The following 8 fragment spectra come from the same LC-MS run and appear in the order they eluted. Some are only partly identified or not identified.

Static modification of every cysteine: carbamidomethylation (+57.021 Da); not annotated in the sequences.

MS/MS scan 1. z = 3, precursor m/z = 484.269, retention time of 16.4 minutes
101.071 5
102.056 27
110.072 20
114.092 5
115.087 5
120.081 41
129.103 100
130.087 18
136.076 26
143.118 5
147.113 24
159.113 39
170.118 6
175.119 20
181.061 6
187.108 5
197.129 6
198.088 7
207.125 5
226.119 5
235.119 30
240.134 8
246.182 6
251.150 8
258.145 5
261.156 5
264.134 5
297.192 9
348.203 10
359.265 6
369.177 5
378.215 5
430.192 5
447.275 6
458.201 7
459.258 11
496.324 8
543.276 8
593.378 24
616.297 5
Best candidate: SVKEN[+0.9840]GLEPHLVK (high)
PTMs: deamidation on N5
Molecular formula: C64H107N17O21
Theoretical neutral mass: 1449.7827 Da
Explained intensity: 57%
Bonds covered: 7 of 12
From protein: Serine-protein kinase ATM (ATM, Q13315)
Protein positions: 1179-1191
Organism: Homo sapiens
Ion assignments:
Imm-E: 102.06
Imm-H: 110.07
y1-H2O: 129.10
y1-NH3: 130.09
y1: 147.11
a2: 159.11
b2: 187.11
y2: 246.18
y5²⁺: 297.19
internal-PHL: 348.20
y3: 359.27
internal-KEN[+0.9840]G: 430.19
internal-PHLV: 447.28
y4: 496.32
y5: 593.38
b6: 616.30

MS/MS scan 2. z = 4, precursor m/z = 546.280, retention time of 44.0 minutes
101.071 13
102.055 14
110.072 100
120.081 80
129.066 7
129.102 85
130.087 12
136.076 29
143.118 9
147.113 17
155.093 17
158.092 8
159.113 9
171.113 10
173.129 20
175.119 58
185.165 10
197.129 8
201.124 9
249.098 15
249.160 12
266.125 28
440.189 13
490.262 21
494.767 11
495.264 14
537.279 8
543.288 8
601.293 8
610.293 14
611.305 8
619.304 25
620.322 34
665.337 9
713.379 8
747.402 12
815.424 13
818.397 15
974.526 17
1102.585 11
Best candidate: HQSSIGFSVHQNLKESLDR (high)
PTMs: none
Molecular formula: C93H148N30O31
Theoretical neutral mass: 2181.0927 Da
Explained intensity: 67%
Bonds covered: 12 of 18
From protein: Serine-protein kinase ATM (ATM, Q13315)
Protein positions: 674-692
Organism: Homo sapiens
Ion assignments:
Imm-Q: 101.07
Imm-E: 102.06
Imm-H: 110.07
Imm-F: 120.08
internal-IG-CO: 143.12
y1-NH3: 158.09
internal-IG: 171.11
internal-SI-CO: 173.13
y1: 175.12
internal-SI: 201.12
b2-NH3: 249.10
b2: 266.13
b4: 440.19
y4: 490.26
y9-NH3²⁺: 543.29
y5-H2O: 601.29
b6: 610.29
y5: 619.30
y10²⁺: 620.32
y12²⁺: 713.38
y6: 747.40
y14²⁺: 815.42
y8: 974.53
y9: 1102.59

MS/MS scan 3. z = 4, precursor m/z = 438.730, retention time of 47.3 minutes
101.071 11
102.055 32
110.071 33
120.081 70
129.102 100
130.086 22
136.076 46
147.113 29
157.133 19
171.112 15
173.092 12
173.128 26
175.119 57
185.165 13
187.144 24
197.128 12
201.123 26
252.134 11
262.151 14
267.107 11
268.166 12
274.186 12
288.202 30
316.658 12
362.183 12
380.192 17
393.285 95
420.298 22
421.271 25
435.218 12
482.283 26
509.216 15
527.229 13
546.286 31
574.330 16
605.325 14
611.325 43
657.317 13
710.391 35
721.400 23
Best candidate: [+43.0058]-MKEEVPTALVEAHVR (fairly high)
PTMs: carbamylation on the N-terminus
Molecular formula: C75H126N22O24S
Theoretical neutral mass: 1750.9036 Da
Explained intensity: 22%
Bonds covered: 5 of 14
From protein: SWI/SNF complex subunit SMARCC2 (SMARCC2, Q8TAQ2)
Protein positions: 703-717
Organism: Homo sapiens
Ion assignments:
Imm-E: 102.06
Imm-H: 110.07
y1: 175.12
y2: 274.19
y4: 482.28
y5: 611.33
y6: 710.39

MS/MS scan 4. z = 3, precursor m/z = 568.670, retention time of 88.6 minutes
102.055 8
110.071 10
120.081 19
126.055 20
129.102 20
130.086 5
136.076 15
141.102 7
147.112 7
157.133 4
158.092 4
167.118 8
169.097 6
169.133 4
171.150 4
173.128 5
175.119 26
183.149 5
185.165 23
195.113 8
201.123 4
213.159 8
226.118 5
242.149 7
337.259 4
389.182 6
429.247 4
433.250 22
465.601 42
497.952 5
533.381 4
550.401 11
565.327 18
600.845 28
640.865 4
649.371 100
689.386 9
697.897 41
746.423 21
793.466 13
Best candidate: VLPPPAGYVPIRTPAR (fairly high)
PTMs: none
Molecular formula: C80H130N22O19
Theoretical neutral mass: 1702.9883 Da
Explained intensity: 70%
Bonds covered: 6 of 15
From protein: Splicing factor 3B subunit 1 (SF3B1, O75533)
Protein positions: 414-429
Organism: Homo sapiens
Ion assignments:
Imm-Y: 136.08
internal-PA-CO: 141.10
y1-NH3: 158.09
internal-PP-CO: 167.12
internal-PA: 169.10
y1: 175.12
a2: 185.17
internal-PP: 195.11
b2: 213.16
internal-PAG: 226.12
internal-PAGY: 389.18
y13³⁺: 465.60
y14³⁺: 497.95
y10²⁺: 565.33
y11²⁺: 600.85
y12²⁺: 649.37
y13-NH3²⁺: 689.39
y13²⁺: 697.90
y14²⁺: 746.42
y7-NH3: 793.47

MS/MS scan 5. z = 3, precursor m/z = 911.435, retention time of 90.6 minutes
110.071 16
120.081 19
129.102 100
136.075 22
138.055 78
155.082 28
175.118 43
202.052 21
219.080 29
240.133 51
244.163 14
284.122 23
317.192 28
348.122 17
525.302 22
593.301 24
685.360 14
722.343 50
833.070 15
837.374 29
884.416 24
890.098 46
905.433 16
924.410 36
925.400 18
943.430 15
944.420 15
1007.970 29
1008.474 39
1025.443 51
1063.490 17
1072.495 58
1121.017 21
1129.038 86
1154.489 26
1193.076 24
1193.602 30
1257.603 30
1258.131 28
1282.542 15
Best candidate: AM[+15.9949]EKLESVRDKFQETSDEFEAAR (high)
PTMs: oxidation on M2
Molecular formula: C115H182N32O43S
Theoretical neutral mass: 2731.2759 Da
Explained intensity: 62%
Bonds covered: 14 of 22
From protein: Structural maintenance of chromosomes protein 1A (SMC1A, Q14683)
Protein positions: 1027-1049
Organism: Homo sapiens
Ion assignments:
Imm-F: 120.08
b2-CH4SO: 155.08
y1: 175.12
b2: 219.08
b3-CH4SO: 284.12
y3: 317.19
b3: 348.12
b5-CH4SO: 525.30
y5: 593.30
y6: 722.34
y7: 837.37
p-CH4SO³⁺: 890.10
p-H2O³⁺: 905.43
y8: 924.41
y17²⁺: 1007.97
y17²⁺ isotope: 1008.47
y9: 1025.44
y18-H2O²⁺: 1063.49
y18²⁺: 1072.50
y19²⁺: 1129.04
y10: 1154.49
y20²⁺: 1193.08
y21²⁺: 1257.60
y11: 1282.54

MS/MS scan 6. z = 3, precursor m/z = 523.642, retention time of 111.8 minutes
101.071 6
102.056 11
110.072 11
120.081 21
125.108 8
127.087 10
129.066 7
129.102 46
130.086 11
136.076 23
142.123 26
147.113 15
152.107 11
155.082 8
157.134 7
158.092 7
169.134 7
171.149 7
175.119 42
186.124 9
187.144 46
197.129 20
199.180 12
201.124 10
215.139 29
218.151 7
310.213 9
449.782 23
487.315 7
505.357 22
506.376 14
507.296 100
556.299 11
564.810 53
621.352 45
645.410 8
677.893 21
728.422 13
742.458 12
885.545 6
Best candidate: LTILN[+0.9840]DRGQGVLIR (high)
PTMs: deamidation on N5
Molecular formula: C68H121N21O21
Theoretical neutral mass: 1567.9046 Da
Explained intensity: 57%
Bonds covered: 8 of 13
From protein: Nck-associated protein 1-like (NCKAP1L, P55160)
Protein positions: 15-28
Organism: Homo sapiens
Ion assignments:
Imm-Q: 101.07
y1-NH3: 158.09
y1: 175.12
a2: 187.14
b2-H2O: 197.13
b2: 215.14
b3-H2O: 310.21
y8²⁺: 449.78
y9²⁺: 507.30
y10-NH3²⁺: 556.30
y10²⁺: 564.81
y11²⁺: 621.35
y12²⁺: 677.89
y13²⁺: 728.42
y7: 742.46

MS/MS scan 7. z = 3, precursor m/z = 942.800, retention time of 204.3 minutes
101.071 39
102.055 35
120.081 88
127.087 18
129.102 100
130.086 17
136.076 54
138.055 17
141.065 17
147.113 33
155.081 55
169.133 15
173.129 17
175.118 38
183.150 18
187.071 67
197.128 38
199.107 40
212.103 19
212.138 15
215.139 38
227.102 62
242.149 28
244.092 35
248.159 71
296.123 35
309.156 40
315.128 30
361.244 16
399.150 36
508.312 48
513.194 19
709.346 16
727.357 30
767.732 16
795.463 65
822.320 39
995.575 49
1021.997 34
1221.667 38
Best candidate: GEGEQLLGPPNPEGDNPESITSVFITK via the M+1 peak (medium); else GEGEQLLGPPNPEGDN[+0.9840]PESITSVFITK (very low); else GEGEQLLGPPN[+0.9840]PEGDNPESITSVFITK (very low)
From protein: Transformation/transcription domain-associated protein (TRRAP, Q9Y4A5)
Protein positions: 1788-1814
Organism: Homo sapiens
Ion assignments under the best match:
Imm-Q: 101.07
Imm-E: 102.06
Imm-F: 120.08
y1-H2O: 129.10
y1-NH3: 130.09
y1: 147.11
b2: 187.07
b3: 244.09
y2: 248.16
internal-PPN: 309.16
internal-GEQ: 315.13
y3: 361.24
internal-PEGD: 399.15
y4: 508.31
internal-PEGDN: 513.19
b7-H2O: 709.35
b7: 727.36
y7: 795.46
y9: 995.58
y11: 1221.67

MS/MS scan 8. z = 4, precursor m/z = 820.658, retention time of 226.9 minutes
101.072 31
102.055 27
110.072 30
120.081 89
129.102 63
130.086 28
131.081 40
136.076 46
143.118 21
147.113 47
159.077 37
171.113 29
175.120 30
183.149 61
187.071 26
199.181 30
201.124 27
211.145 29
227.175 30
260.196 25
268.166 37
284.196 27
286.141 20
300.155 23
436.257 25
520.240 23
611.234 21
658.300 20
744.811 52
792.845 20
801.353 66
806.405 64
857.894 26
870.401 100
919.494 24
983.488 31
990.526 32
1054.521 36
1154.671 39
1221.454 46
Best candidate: SANYCHTSQGDPIGLILLGEVALGNM[+15.9949]YELK (fairly high)
PTMs: oxidation on M26
Molecular formula: C143H227N37O47S2
Theoretical neutral mass: 3278.5952 Da
Explained intensity: 81%
Bonds covered: 10 of 29
From protein: Poly [ADP-ribose] polymerase 1 (PARP1, P09874)
Protein positions: 904-933
Organism: Homo sapiens
Ion assignments:
Imm-Q: 101.07
Imm-E: 102.06
Imm-H: 110.07
y1-H2O: 129.10
y1-NH3: 130.09
a2: 131.08
Imm-Y: 136.08
internal-IG-CO: 143.12
y1: 147.11
b2: 159.08
internal-IG: 171.11
internal-PI-CO: 183.15
internal-GE: 187.07
internal-LI-CO: 199.18
internal-PI: 211.15
internal-LI: 227.18
y2: 260.20
internal-PIG: 268.17
internal-IGL: 284.20
internal-GEV: 286.14
internal-LGE: 300.16
b11²⁺: 611.23
b14²⁺: 744.81
b15-NH3²⁺: 792.85
b15²⁺: 801.35
y7-CH4SO: 806.41
b16²⁺: 857.89
y7: 870.40
y8: 983.49
y9-CH4SO: 990.53
y9: 1054.52
b11: 1221.45

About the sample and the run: Taxon: Homo sapiens. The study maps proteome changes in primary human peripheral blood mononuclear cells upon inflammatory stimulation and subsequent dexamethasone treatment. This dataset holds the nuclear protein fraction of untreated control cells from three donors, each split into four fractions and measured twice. Sample conditions: material: peripheral blood mononuclear cells; treatment: untreated control; extract: nuclear proteins; method: Q Exactive LC-MS/MS. Proteolysis was carried out with trypsin. Fragmentation was done with HCD.